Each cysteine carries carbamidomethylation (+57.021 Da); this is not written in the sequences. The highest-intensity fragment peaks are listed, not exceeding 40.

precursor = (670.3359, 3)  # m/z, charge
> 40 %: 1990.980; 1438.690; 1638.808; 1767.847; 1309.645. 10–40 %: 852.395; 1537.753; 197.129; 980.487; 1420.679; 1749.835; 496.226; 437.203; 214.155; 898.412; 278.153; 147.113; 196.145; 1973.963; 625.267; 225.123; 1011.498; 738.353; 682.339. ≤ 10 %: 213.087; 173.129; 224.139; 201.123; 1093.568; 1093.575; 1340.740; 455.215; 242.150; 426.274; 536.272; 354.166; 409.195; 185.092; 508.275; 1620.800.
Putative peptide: QLETVESELKNLESMMK [0.99]
Calculated mass: 2007.9857 Da
Source protein: Oligomycin sensitivity conferral protein (NEMVEDRAFT_v1g94346, A7RV43)
Position in protein: 53-69
Neutral mass: 2007.986 Da
Ion assignments:
ion	m/z
y(1)	147.113
internal TV-CO	173.129
internal TV	201.123
a(2)	214.155
b(2)-H2O	224.139
b(2)-NH3	225.123
b(2)	242.150
y(2)	278.153
b(3)-NH3	354.166
y(3)	409.195
b(4)-NH3	455.215
y(4)	496.226
y(5)	625.267
b(6)-H2O	682.339
y(6)	738.353
y(7)	852.395
b(8)-H2O	898.412
y(8)	980.487
b(9)-H2O	1011.498
y(9)	1093.575
y(11)	1309.645
y(12)-H2O	1420.679
y(12)	1438.690
y(13)	1537.753
y(14)-H2O	1620.800
y(14)	1638.808
y(15)-H2O	1749.835
y(15)	1767.847

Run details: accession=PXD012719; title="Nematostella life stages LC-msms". The material is from Nematostella vectensis. The protein sample was treated with trypsin for digestion. Instrument | Q Exactive. Charge deconvolution was applied to those fragments whose charge was readable.